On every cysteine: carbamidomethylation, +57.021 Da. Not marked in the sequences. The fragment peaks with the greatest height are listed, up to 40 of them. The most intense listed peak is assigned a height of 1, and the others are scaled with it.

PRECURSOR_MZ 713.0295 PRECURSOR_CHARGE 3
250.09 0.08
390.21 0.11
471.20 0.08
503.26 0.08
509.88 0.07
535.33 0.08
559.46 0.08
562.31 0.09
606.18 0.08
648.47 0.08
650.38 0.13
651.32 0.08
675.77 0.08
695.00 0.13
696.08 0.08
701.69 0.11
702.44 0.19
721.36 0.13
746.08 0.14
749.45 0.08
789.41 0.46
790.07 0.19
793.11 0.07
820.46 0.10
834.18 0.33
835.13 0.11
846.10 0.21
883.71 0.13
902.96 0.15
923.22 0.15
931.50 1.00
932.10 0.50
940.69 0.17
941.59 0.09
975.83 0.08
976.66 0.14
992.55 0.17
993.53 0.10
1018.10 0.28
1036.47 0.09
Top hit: DAANVFQHYVNETLAFAVK
Confidence: firm
Alternatives: none
PTMs: none
Elemental formula: C98H145N25O29
Precursor error: +1.2 ppm
Cleavages seen: 8 of 18
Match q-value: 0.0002
Organism: Ceratopteris richardii
Observed mass: 2136.067 Da
Fragment ions:
mz,ion
931.50,y_16-H2O++
834.18,y_14++
992.55,y_9+
940.69,y_16++
695.00,b_12++
883.71,y_15++
993.53,y_9+ isotope
471.20,b_5+
749.45,y_7+
648.47,y_6+
975.83,y_17++
535.33,y_5+
793.11,b_14-H2O++

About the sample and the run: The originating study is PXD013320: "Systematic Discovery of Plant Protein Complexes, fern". Origin (species): Ceratopteris richardii. Sample details: run type: fraction series; material: frond extract; extract: native extract, size exclusion chromatography. Digestion of the proteins employed trypsin. Data acquired on Orbitrap Fusion. Fragments were measured at unit resolution, so match them within 0.5 m/z.